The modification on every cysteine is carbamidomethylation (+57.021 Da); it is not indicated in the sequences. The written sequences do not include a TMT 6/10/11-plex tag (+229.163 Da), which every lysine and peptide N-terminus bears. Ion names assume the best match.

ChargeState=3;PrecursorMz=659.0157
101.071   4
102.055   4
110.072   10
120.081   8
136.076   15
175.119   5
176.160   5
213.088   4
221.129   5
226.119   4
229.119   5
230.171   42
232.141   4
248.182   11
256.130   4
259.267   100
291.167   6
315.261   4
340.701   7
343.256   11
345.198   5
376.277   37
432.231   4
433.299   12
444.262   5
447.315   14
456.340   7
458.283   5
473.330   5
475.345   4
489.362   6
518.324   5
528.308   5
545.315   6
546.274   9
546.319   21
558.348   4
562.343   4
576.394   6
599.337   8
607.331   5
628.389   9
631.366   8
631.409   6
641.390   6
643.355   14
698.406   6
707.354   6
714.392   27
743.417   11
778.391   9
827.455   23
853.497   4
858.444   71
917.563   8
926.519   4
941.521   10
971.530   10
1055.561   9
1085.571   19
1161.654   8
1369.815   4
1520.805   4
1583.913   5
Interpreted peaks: 101.071 (Q immonium), 175.119 (y1), 230.171 (whole tag), 232.141 (y2), 315.261 (a1), 343.256 (b1), 456.340 (b2), 628.389 (b4), 643.355 (y6-CH4SO), 707.354 (y6), 714.392 (y7-CH4SO), 778.391 (y7), 941.521 (y9-CH4SO)
Rank 1: ILGDNDINIATM[Oxidation]QVGR
Probability: 90%
Modifications: oxidation on M12 | Chemical formula: C80[13C]4H144N23[15N]O28S | Monoisotopic mass: 1974.0407 Da | Mass error: -7.8 ppm | Explained intensity: 21% | Bond coverage: 7 of 15 | Source protein: D-3-phosphoglycerate dehydrogenase (serA, P35136) | Position in protein: 470-485 | Measured neutral mass: 1974.025 Da | Residues whose order the peaks leave open: G3-D4, N5-I9, T11-V14

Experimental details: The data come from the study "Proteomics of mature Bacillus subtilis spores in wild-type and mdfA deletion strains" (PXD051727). The biological material was derived from Bacillus subtilis PY79. Sample details: strain: PY79; material: mature spores; extract: high pH reversed-phase peptide fraction; fraction: 3. The digesting enzyme was trypsin. The instrument in this experiment was Orbitrap Fusion.